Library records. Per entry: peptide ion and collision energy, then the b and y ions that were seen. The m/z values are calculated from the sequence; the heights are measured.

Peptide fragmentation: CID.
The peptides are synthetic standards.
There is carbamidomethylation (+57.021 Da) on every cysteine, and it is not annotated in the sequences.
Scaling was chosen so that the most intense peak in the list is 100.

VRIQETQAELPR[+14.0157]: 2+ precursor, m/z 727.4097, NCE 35
256.177, 9% "b2"; 286.187, 17% "y2"; 369.261, 12% "b3"; 399.271, 55% "y3"; 414.732, 7% "y7^2"; 428.238, 2% "b7^2"
463.756, 7% "b8^2"; 479.254, 14% "y8^2"; 497.319, 9% "b4"; 528.314, 16% "y4"; 543.283, 4% "y9^2"; 584.820, 5% "b10^2"
599.351, 25% "y5"; 626.362, 38% "b5"; 633.346, 9% "b11^2"; 677.875, 22% "y11^2"; 828.457, 48% "y7"; 855.468, 8% "b7"
926.505, 17% "b8"; 957.500, 24% "y8"; 1055.548, 100% "b9"; 1085.559, 18% "y9"; 1168.632, 69% "b10"; 1198.643, 33% "y10"
1265.685, 17% "b11"

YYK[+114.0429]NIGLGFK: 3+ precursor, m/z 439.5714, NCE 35
147.113, 2% "y1"; 232.647, 5% "y4^2"; 261.158, 7% "y5^2"; 285.140, 1% "b3^2"; 294.181, 2% "y2"; 317.700, 11% "y6^2"
327.134, 3% "b2"; 342.161, 6% "b4^2"; 351.203, 46% "y3"; 374.721, 3% "y7^2"; 398.703, 42% "b5^2"; 427.214, 33% "b6^2"
464.287, 36% "y4"; 483.756, 21% "b7^2"; 495.790, 7% "y8^2"; 521.308, 100% "y5"; 569.272, 3% "b3"; 577.322, 3% "y9^2"
585.801, 2% "b9^2"; 634.392, 4% "y6"; 683.315, 13% "b4"; 796.399, 4% "b5"; 853.420, 5% "b6"

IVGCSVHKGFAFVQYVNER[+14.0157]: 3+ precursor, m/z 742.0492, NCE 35
213.160, 2% "b2"; 266.148, 1% "y4^2"; 270.181, 2% "b3"; 318.177, 3% "y2"; 411.709, 3% "y6^2"; 430.212, 4% "b4"
432.220, 14% "y3"; 441.237, 2% "b8^2"; 461.243, 5% "y7^2"; 469.747, 3% "b9^2"; 517.244, 2% "b5"; 531.289, 35% "y4"
534.777, 3% "y8^2"; 543.282, 8% "b10^2"; 570.296, 9% "y9^2"; 578.800, 16% "b11^2"; 616.312, 6% "b6"; 643.830, 9% "y10^2"
652.334, 36% "b12^2"; 672.341, 16% "y11^2"; 694.352, 69% "y5"; 701.869, 77% "b13^2"; 736.388, 5% "y12^2"; 753.371, 9% "b7"
765.898, 28% "b14^2"; 804.918, 37% "y13^2"; 822.410, 81% "y6"; 847.430, 30% "b15^2"; 854.452, 9% "y14^2"; 881.466, 7% "b8"
896.964, 16% "b16^2"; 897.968, 27% "y15^2"; 921.479, 30% "y7"; 938.488, 4% "b9"; 953.985, 5% "b17^2"; 977.983, 8% "y16^2"
1006.494, 100% "y17^2"; 1018.507, 12% "b18^2"; 1056.028, 3% "y18^2"; 1068.547, 20% "y8"; 1085.556, 4% "b10"; 1139.584, 7% "y9"
1156.593, 9% "b11"; 1286.653, 1% "y10"; 1303.662, 3% "b12"; 1343.674, 4% "y11"; 1402.730, 5% "b13"

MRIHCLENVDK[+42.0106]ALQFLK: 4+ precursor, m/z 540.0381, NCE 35
260.197, 4% "y2"; 268.166, 3% "y4^2"; 269.650, 1% "b4^2"; 324.708, 14% "y5^2"; 360.226, 7% "y6^2"; 385.192, 1% "b9^3"
407.265, 16% "y3"; 423.534, 5% "b10^3"; 445.279, 17% "y7^2"; 470.728, 2% "b7^2"; 480.236, 100% "b11^3"; 487.277, 2% "y12^3"
502.792, 15% "y8^2"; 503.915, 72% "b12^3"; 527.750, 14% "b8^2"; 535.324, 3% "y4"; 552.327, 2% "y9^2"; 577.284, 23% "b9^2"
584.296, 9% "b14^3"; 624.001, 3% "y15^3"; 633.319, 49% "b15^3"; 634.797, 20% "b10^2"; 648.408, 60% "y5"; 671.013, 34% "b16^3"
719.445, 77% "y6"; 755.369, 61% "b12^2"; 811.911, 5% "b13^2"; 875.940, 9% "b14^2"; 889.551, 5% "y7"; 940.449, 9% "b7"
949.474, 28% "b15^2"; 1004.578, 1% "y8"

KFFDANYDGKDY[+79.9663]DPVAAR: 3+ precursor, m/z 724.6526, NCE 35
246.156, 1% "y2"; 276.171, 2% "b2"; 305.155, 2% "b5^2"; 317.193, 6% "y3"; 416.262, 1% "y4"; 423.239, 4% "b3"
493.703, 1% "y8^2"; 501.222, 1% "b8^2"; 513.314, 100% "y5"; 529.733, 3% "b9^2"; 538.266, 17% "b4"; 557.750, 2% "y9^2"
586.261, 66% "y10^2"; 593.780, 10% "b10^2"; 609.303, 5% "b5"; 628.341, 9% "y6"; 643.774, 8% "y11^2"; 651.293, 12% "b11^2"
772.808, 6% "b12^2"; 782.327, 7% "y13^2"; 817.846, 34% "y14^2"; 830.322, 72% "b13^2"; 871.371, 8% "y7"; 875.359, 23% "y15^2"
878.848, 2% "b14^2"; 886.409, 5% "b7"; 928.382, 8% "b15^2"; 948.894, 59% "y16^2"; 963.901, 3% "b16^2"; 986.398, 21% "y8"
999.419, 5% "b17^2"; 1001.436, 41% "b8"; 1022.428, 100% "y17^2"; 1058.458, 10% "b9"; 1171.514, 7% "y10"; 1186.553, 2% "b10"
1286.541, 1% "y11"; 1301.580, 2% "b11"; 1634.685, 1% "y14"

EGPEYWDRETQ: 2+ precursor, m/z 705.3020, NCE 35
248.124, 8% "y2"; 377.167, 3% "y3"; 413.167, 4% "b4"; 517.222, 3% "b8^2"; 533.268, 21% "y4"; 576.230, 14% "b5"
581.744, 4% "b9^2"; 612.270, 68% "y9^2"; 632.267, 26% "b10^2"; 640.781, 9% "y10^2"; 648.295, 47% "y5"; 762.309, 8% "b6"
834.374, 100% "y6"; 877.336, 7% "b7"; 997.437, 37% "y7"; 1033.437, 4% "b8"; 1126.480, 5% "y8"; 1162.480, 13% "b9"
1263.528, 29% "b10"

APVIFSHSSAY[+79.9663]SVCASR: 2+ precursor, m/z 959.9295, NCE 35
333.188, 5% "y3"; 381.250, 6% "b4"; 493.219, 26% "y4"; 497.197, 2% "y8^2"; 499.259, 4% "b10^2"; 528.318, 14% "b5"
584.229, 4% "y10^2"; 592.287, 8% "y5"; 615.350, 7% "b6"; 620.774, 1% "b11^2"; 652.758, 10% "y11^2"; 664.290, 2% "b12^2"
679.319, 26% "y6"; 696.274, 12% "y12^2"; 713.824, 2% "b13^2"; 752.409, 29% "b7"; 769.808, 22% "y13^2"; 793.839, 5% "b14^2"
826.350, 70% "y14^2"; 829.358, 6% "b15^2"; 839.441, 28% "b8"; 872.874, 3% "b16^2"; 875.885, 44% "y15^2"; 922.349, 28% "y7"
924.411, 20% "y16^2"; 926.473, 12% "b9"; 993.386, 23% "y8"; 997.510, 12% "b10"; 1080.418, 62% "y9"; 1167.450, 100% "y10"
1240.540, 19% "b11"; 1304.509, 50% "y11"; 1327.572, 4% "b12"; 1391.541, 78% "y12"; 1426.640, 19% "b13"; 1538.609, 32% "y13"
1586.671, 8% "b14"; 1651.693, 7% "y14"; 1657.708, 9% "b15"; 1744.740, 3% "b16"; 1750.762, 3% "y15"

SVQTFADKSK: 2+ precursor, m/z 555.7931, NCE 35
187.108, 16% "b2"; 234.145, 11% "y2"; 315.166, 13% "b3"; 362.240, 38% "y3"; 398.714, 8% "y7^2"; 416.214, 11% "b4"
462.743, 92% "y8^2"; 477.267, 16% "y4"; 482.740, 2% "b9^2"; 512.277, 15% "y9^2"; 548.304, 41% "y5"; 563.282, 8% "b5"
634.320, 5% "b6"; 695.372, 48% "y6"; 749.346, 16% "b7"; 796.420, 100% "y7"; 877.441, 3% "b8"; 924.479, 52% "y8"
964.473, 13% "b9"

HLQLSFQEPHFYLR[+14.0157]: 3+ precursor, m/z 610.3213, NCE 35
189.135, 3% "y1"; 233.145, 5% "y3^2"; 251.150, 38% "b2"; 290.166, 1% "b5^2"; 302.219, 4% "y2"; 375.208, 14% "y5^2"
379.209, 5% "b3"; 423.735, 56% "y6^2"; 427.730, 2% "b7^2"; 465.282, 15% "y3"; 488.256, 3% "y7^2"; 492.293, 15% "b4"
540.777, 2% "b9^2"; 552.285, 6% "y8^2"; 579.325, 14% "b5"; 612.350, 2% "y4"; 625.819, 8% "y9^2"; 669.336, 31% "y10^2"
682.841, 3% "b11^2"; 726.393, 55% "b6"; 749.409, 9% "y5"; 764.373, 6% "b12^2"; 789.907, 77% "y12^2"; 820.915, 9% "b13^2"
846.462, 100% "y6"; 854.452, 7% "b7"; 975.505, 13% "y7"; 983.495, 31% "b8"; 1103.563, 6% "y8"; 1250.632, 3% "y9"
1337.664, 5% "y10"

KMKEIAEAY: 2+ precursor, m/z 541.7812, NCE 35
182.081, 37% "y1"; 253.118, 45% "y2"; 260.143, 7% "b2"; 351.204, 7% "b6^2"; 382.161, 4% "y3"; 388.238, 6% "b3"
415.726, 16% "b7^2"; 451.244, 100% "b8^2"; 453.198, 10% "y4"; 477.734, 2% "y8^2"; 517.280, 6% "b4"; 566.282, 4% "y5"
630.364, 28% "b5"; 695.325, 3% "y6"; 701.401, 39% "b6"; 823.420, 12% "y7"; 830.444, 72% "b7"; 901.481, 45% "b8"
954.460, 32% "y8"

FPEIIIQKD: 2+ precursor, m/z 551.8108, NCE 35
245.128, 16% "b2"; 262.140, 19% "y2"; 308.687, 2% "y5^2"; 374.171, 23% "b3"; 390.198, 13% "y3"; 429.750, 2% "y7^2"
478.277, 100% "y8^2"; 485.292, 12% "b8^2"; 487.255, 20% "b4"; 503.282, 46% "y4"; 600.339, 25% "b5"; 616.366, 43% "y5"
713.423, 30% "b6"; 729.451, 33% "y6"; 841.482, 48% "b7"; 858.493, 47% "y7"; 955.546, 13% "y8"; 969.577, 2% "b8"

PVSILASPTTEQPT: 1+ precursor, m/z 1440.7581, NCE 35
581.366, 2% "b6"; 668.398, 4% "b7"; 773.368, 22% "y7"; 860.400, 14% "y8"; 866.498, 7% "b9"; 931.437, 4% "y9"
967.546, 4% "b10"; 1044.521, 1% "y10"; 1096.589, 24% "b11"; 1224.647, 100% "b12"; 1321.700, 11% "b13"